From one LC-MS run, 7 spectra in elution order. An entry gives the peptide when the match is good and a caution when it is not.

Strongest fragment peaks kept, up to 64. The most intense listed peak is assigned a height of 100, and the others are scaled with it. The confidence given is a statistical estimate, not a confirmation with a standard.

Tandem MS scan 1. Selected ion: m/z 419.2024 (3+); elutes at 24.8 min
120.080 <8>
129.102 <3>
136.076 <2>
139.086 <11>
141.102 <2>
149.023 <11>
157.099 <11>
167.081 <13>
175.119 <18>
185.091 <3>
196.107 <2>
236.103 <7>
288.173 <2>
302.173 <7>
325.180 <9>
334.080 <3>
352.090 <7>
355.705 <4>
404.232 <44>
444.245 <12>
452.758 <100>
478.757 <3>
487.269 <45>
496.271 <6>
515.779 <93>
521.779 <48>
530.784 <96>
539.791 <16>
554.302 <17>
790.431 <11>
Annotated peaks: 175.119 y1, 554.302 y6, 355.705 y7 2+, 404.232 y8 2+, 452.758 y9 2+, 302.173 y9 3+, 185.091 b2, 352.090 b3, 790.431 y8-NH3, 444.245 y9-NH3 2+, 487.269 y10-H3PO4 2+, 530.784 y11-H3PO4 2+, 167.081 b2-H2O, 334.080 b3-H2O, 157.099 a2
Plausible peptides:
  PSS[Phospho]PPRGPGPAR (95%)
Precursor mass error: -1.3 ppm
Cleavages seen: 6 of 11
Species: Homo sapiens

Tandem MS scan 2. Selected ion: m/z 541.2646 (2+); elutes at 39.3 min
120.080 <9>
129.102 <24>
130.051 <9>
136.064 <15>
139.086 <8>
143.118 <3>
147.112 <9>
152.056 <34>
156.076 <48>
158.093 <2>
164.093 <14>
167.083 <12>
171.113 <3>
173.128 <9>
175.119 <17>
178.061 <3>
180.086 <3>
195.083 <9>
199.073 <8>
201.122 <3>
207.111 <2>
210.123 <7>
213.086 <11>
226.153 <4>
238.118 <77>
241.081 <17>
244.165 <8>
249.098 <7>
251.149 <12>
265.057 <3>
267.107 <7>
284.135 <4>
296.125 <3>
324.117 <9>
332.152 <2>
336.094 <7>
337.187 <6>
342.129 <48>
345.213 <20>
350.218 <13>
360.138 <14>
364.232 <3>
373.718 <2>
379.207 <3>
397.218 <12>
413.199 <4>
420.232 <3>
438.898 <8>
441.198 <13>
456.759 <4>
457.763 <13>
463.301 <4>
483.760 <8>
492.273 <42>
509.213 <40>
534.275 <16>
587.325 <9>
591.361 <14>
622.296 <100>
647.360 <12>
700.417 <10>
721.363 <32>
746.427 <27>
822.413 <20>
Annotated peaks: 156.076 y1, 284.135 y2, 397.218 y3, 534.275 y4, 647.360 y5, 746.427 y6, 373.718 y6 2+, 457.763 y8 2+, 265.057 b2, 336.094 b3, 267.107 y2-NH3, 379.207 y3-H2O, 167.083 b2-H3PO4, 238.118 b3-H3PO4, 337.187 b4-H3PO4, 587.325 b6-H3PO4, 700.417 b7-H3PO4, 492.273 parent-H3PO4 2+, 350.218 internal VLH, 364.232 internal LHL, 463.301 internal VLHL
Plausible peptides:
  S[Phospho]PAVLHLQH (99%)
Precursor mass error: +2.7 ppm
Cleavages seen: 8 of 8
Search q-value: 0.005
Species: Homo sapiens

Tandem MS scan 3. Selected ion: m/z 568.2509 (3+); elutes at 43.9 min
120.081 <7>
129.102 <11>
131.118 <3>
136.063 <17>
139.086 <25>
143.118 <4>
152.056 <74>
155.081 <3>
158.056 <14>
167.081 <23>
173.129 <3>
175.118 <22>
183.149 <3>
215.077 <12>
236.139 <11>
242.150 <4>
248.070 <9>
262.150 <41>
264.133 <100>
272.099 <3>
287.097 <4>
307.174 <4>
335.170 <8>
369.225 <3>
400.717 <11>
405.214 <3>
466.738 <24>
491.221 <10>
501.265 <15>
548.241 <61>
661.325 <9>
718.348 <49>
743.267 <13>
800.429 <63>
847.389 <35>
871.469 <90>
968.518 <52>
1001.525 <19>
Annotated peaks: 175.118 y1, 262.150 y2, 491.221 y4, 548.241 y5, 661.325 y6, 718.348 y7, 847.389 y8, 158.056 b2, 215.077 b3, 272.099 b4, 743.267 b9, 287.097 internal DNG
Plausible peptides:
  [Carbamyl]-GGGGGQDNGLEGLGNDSR (85%)
Precursor mass error: +0.4 ppm
Cleavages seen: 11 of 17
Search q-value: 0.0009
Species: Homo sapiens

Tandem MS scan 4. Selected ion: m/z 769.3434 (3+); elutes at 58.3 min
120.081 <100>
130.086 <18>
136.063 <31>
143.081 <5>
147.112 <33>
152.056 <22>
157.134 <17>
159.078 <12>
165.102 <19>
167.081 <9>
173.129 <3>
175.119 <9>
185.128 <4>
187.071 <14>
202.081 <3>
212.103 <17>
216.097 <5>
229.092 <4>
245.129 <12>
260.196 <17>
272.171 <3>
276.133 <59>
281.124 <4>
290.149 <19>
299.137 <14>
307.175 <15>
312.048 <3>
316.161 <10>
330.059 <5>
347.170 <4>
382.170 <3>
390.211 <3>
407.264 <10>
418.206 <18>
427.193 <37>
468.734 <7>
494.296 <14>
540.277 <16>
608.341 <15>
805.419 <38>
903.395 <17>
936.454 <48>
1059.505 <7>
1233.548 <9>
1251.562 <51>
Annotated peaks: 147.112 y1, 260.196 y2, 407.264 y3, 494.296 y4, 608.341 y5, 903.395 y7, 143.081 b2, 290.149 b3, 418.206 b4, 130.086 y1-NH3, 805.419 y7-H3PO4, 936.454 y8-H3PO4, 468.734 y8-H3PO4 2+, 1251.562 y11-H3PO4, 390.211 a4, 187.071 internal GE, 202.081 internal NS, 212.103 internal PN, 216.097 internal SQ, 276.133 internal FQ, 281.124 internal PNS-H2O, 299.137 internal PNS, 347.170 internal AFQ, 427.193 internal QPNS, 540.277 internal PNSQI, 120.081 imm. F
Plausible peptides:
  AAFQPNSQIGEEMS[Phospho]QNSFIK (99%)
Precursor mass error: -0.1 ppm
Cleavages seen: 9 of 19
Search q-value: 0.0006
Species: Homo sapiens

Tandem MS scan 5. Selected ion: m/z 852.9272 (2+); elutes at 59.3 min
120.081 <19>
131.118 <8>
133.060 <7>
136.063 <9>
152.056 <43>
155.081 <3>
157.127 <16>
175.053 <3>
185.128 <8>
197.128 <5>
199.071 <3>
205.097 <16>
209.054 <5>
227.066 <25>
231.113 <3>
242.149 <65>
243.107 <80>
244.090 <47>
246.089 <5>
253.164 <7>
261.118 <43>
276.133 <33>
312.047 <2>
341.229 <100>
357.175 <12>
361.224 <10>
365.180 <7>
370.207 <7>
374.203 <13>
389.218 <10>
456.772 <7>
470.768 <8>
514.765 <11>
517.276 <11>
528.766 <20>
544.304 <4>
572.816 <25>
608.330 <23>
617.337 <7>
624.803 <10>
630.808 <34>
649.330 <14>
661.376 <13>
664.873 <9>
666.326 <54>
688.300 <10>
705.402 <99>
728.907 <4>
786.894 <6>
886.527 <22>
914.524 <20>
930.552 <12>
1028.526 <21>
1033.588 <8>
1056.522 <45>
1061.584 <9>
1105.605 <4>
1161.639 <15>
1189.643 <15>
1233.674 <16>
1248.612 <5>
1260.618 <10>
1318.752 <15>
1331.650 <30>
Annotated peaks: 133.060 y1, 261.118 y2, 374.203 y3, 649.330 y6, 185.128 b2, 341.229 b3, 1056.522 b10, 528.766 b10 2+, 1260.618 b12, 630.808 b12 2+, 1331.650 b13, 666.326 b13 2+, 786.894 b15 2+, 243.107 y2-H2O, 244.090 y2-NH3, 357.175 y3-NH3, 705.402 b7-H3PO4, 1105.605 b11-H3PO4, 1233.674 b13-H3PO4, 617.337 b13-H3PO4 2+, 1028.526 a10, 155.081 internal PG, 205.097 internal FG, 242.149 internal LQ, 276.133 internal FGA, 370.207 internal GALQ, 389.218 internal FGAL, 120.081 imm. F
Plausible peptides:
  ALRPPTS[Phospho]PGVFGALQN (95%)
  ALRPPT[Phospho]SPGVFGALQN (5%)
The fragments leave the site open.
Precursor mass error: +0.1 ppm
Cleavages seen: 7 of 15
Species: Homo sapiens

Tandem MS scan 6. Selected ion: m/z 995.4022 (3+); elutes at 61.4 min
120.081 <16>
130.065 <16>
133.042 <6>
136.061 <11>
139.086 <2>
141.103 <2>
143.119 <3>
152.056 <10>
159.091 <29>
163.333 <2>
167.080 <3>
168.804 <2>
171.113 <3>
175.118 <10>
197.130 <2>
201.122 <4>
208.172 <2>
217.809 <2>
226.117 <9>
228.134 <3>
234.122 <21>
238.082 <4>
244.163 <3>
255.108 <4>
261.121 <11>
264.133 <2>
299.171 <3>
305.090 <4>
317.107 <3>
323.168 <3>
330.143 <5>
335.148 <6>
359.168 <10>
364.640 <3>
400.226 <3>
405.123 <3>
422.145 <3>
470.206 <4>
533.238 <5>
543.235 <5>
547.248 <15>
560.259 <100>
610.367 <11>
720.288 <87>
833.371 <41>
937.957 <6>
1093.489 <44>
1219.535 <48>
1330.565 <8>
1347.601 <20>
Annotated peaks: 175.118 y1, 335.148 y2, 560.259 y4, 720.288 y5, 833.371 y6, 1093.489 y8, 547.248 y8 2+, 422.145 b3, 543.235 y4-NH3, 1219.535 y10-H3PO4, 405.123 b3-NH3, 234.122 a2, 171.113 internal AV, 226.117 internal PQ, 228.134 internal LN, 261.121 internal PY, 299.171 internal AVQ, 305.090 internal C[Carbamidomethyl]GS, 359.168 internal TWA, 120.081 imm. F, 133.042 imm. C(cam), 159.091 imm. W
Plausible peptides:
  NFC[Carbamidomethyl]GSC[Carbamidomethyl]LNETWAVQGS[Phospho]PYLC[Carbamidomethyl]PQC[Carbamidomethyl]R (90%)
Precursor mass error: -2.1 ppm
Cleavages seen: 7 of 23
Species: Homo sapiens

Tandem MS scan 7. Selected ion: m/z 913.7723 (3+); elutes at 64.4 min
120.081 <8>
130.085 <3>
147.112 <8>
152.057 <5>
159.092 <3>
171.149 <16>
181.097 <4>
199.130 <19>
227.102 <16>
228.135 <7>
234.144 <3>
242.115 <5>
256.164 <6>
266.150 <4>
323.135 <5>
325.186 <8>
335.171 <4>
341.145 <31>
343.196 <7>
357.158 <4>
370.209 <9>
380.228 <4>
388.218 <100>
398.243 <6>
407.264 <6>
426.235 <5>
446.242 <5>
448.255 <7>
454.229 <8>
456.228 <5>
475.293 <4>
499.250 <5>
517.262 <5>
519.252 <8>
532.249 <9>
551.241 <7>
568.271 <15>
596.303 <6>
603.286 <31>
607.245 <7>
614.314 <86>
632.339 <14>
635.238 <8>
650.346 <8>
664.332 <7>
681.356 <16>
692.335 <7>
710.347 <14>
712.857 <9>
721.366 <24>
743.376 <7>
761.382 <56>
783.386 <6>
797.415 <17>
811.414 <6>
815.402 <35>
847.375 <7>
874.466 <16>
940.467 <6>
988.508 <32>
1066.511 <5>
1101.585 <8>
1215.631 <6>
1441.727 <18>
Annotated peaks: 147.112 y1, 234.144 y2, 388.218 y4, 517.262 y5, 614.314 y6, 761.382 y7, 874.466 y8, 988.508 y9, 1101.585 y10, 1215.631 y11, 1441.727 y13, 721.366 y13 2+, 256.164 b3, 343.196 b4, 130.085 y1-NH3, 370.209 y4-H2O, 499.250 y5-H2O, 596.303 y6-H2O, 743.376 y7-H2O, 664.332 y12-NH3 2+, 712.857 y13-NH3 2+, 325.186 b4-H2O, 426.235 b5-CH4SO, 171.149 a2, 227.102 internal PE, 228.135 internal NL, 242.115 internal PGS, 323.135 internal PEN-H2O, 341.145 internal PEN, 454.229 internal PENL, 568.271 internal PENLN, 681.356 internal PENLNL, 120.081 imm. F
Plausible peptides:
  VVGSM[Oxidation]PTAGSAGS[Phospho]VPENLNLFPEPGSK picked at isotope +1 (40%)
  VVGSM[Oxidation]PTAGS[Phospho]AGSVPENLNLFPEPGSK picked at isotope +1 (25%)
  VVGSM[Oxidation]PT[Phospho]AGSAGSVPENLNLFPEPGSK picked at isotope +1 (15%)
The fragments leave the site open.
Species: Homo sapiens

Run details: This one is from Homo sapiens. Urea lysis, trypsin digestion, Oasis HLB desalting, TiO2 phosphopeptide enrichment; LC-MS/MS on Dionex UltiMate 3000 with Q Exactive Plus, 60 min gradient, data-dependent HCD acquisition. Proteolytic enzyme: trypsin. These spectra were measured on Q Exactive Plus.